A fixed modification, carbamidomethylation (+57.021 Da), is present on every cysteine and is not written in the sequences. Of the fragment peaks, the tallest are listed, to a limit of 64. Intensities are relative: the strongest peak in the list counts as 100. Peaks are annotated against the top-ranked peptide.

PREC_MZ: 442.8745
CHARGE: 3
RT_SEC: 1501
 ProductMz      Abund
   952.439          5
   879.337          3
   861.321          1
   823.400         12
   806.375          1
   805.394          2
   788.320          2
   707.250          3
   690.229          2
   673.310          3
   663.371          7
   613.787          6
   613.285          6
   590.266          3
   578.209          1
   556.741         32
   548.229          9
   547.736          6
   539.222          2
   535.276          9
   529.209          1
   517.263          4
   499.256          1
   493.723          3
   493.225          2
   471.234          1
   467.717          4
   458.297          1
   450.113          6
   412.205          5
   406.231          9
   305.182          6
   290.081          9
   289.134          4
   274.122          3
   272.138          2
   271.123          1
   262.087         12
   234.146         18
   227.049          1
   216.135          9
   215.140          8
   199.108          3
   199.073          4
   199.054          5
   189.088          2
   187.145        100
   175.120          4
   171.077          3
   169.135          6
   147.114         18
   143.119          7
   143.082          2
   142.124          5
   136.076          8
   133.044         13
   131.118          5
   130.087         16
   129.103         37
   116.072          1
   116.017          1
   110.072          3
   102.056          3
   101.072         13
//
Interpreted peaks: a2 187.15, y1-H2O 129.10, y9++ 556.74, y2 234.15, y1 147.11, y1-NH3 130.09, Imm-C(cam) 133.04, y7 823.40, int(CE-CO) 262.09, y5 535.28, y9-NH3++ 548.23, y4 406.23, int(CE) 290.08, y2-H2O 216.14, b2 215.14, y6 663.37, y3 305.18, y10++ isotope 613.79, y10++ 613.29, y9-H2O++ 547.74, int(CEC) 450.11, y7++ 412.21, y8 952.44, y8-H2O++ 467.72, int(CK) 289.13, y5-H2O 517.26, Imm-E 102.06, int(LC) 274.12, y7-H2O 805.39, y7-NH3 806.38, int(CECK) 578.21
Ranking: {"TLCECKETASK": "99%"}
Modified residues: only the fixed ones
Formula: C52H91N15O21S2
Monoisotopic mass: 1325.5955 Da
Error: +4.6 ppm
Observed mass: 1325.602 Da
Residues the ladder does not order: none

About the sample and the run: Sampled organism(s): Homo sapiens. Recorded for this sample: material: cell line; strain: OVCA433. Protein digestion was performed with trypsin. Fragmentation by HCD.